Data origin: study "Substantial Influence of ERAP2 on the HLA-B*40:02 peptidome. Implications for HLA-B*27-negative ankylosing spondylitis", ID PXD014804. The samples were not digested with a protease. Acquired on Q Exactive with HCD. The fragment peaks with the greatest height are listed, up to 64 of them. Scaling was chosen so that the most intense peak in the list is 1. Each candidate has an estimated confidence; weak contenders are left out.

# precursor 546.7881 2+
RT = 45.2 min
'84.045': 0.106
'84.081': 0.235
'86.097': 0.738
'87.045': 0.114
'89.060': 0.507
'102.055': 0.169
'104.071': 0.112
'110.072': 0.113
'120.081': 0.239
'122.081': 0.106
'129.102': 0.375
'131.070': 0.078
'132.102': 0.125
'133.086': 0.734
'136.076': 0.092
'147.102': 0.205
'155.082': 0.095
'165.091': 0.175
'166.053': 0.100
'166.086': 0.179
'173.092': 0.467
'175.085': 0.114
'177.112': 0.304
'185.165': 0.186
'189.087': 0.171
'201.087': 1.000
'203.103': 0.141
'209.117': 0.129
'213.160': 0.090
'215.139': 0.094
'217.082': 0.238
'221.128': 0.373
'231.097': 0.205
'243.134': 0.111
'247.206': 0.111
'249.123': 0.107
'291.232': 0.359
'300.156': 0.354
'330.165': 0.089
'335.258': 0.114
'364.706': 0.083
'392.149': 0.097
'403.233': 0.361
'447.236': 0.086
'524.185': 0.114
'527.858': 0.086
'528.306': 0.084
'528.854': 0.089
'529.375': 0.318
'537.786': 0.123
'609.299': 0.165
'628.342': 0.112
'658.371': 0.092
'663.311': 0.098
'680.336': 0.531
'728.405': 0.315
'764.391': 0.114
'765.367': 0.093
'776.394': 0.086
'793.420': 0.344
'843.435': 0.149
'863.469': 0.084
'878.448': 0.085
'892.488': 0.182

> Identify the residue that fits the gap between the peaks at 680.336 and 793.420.
The interval measures 113.084 and matches leucine or isoleucine (L/I), residue mass 113.084.

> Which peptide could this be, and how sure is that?
#1 AEVIAKNNSF, 0.99

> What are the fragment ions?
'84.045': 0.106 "immonium E-H2O"
'84.081': 0.235 "immonium K-NH3"
'86.097': 0.738 "immonium L/I"
'87.045': 0.114 "none"
'89.060': 0.507 "none"
'102.055': 0.169 "immonium E"
'104.071': 0.112 "none"
'110.072': 0.113 "none"
'120.081': 0.239 "immonium F"
'122.081': 0.106 "none"
'129.102': 0.375 "none"
'131.070': 0.078 "none"
'132.102': 0.125 "none"
'133.086': 0.734 "none"
'136.076': 0.092 "none"
'147.102': 0.205 "none"
'155.082': 0.095 "none"
'165.091': 0.175 "none"
'166.053': 0.100 "none"
'166.086': 0.179 "y1"
'173.092': 0.467 "a2"
'175.085': 0.114 "none"
'177.112': 0.304 "none"
'185.165': 0.186 "none"
'189.087': 0.171 "none"
'201.087': 1.000 "b2"
'203.103': 0.141 "none"
'209.117': 0.129 "none"
'213.160': 0.090 "none"
'215.139': 0.094 "none"
'217.082': 0.238 "none"
'221.128': 0.373 "none"
'231.097': 0.205 "none"
'243.134': 0.111 "none"
'247.206': 0.111 "none"
'249.123': 0.107 "none"
'291.232': 0.359 "none"
'300.156': 0.354 "b3"
'330.165': 0.089 "none"
'335.258': 0.114 "none"
'364.706': 0.083 "none"
'392.149': 0.097 "none"
'403.233': 0.361 "none"
'447.236': 0.086 "none"
'524.185': 0.114 "none"
'527.858': 0.086 "none"
'528.306': 0.084 "none"
'528.854': 0.089 "none"
'529.375': 0.318 "none"
'537.786': 0.123 "parent-H2O^2"
'609.299': 0.165 "y5"
'628.342': 0.112 "none"
'658.371': 0.092 "none"
'663.311': 0.098 "y6-NH3"
'680.336': 0.531 "y6"
'728.405': 0.315 "none"
'764.391': 0.114 "none"
'765.367': 0.093 "none"
'776.394': 0.086 "y7-NH3"
'793.420': 0.344 "y7"
'843.435': 0.149 "none"
'863.469': 0.084 "none"
'878.448': 0.085 "none"
'892.488': 0.182 "y8"

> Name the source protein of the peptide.
DNA mismatch repair protein Msh2 (MSH2, P43246), residues 913 to 922.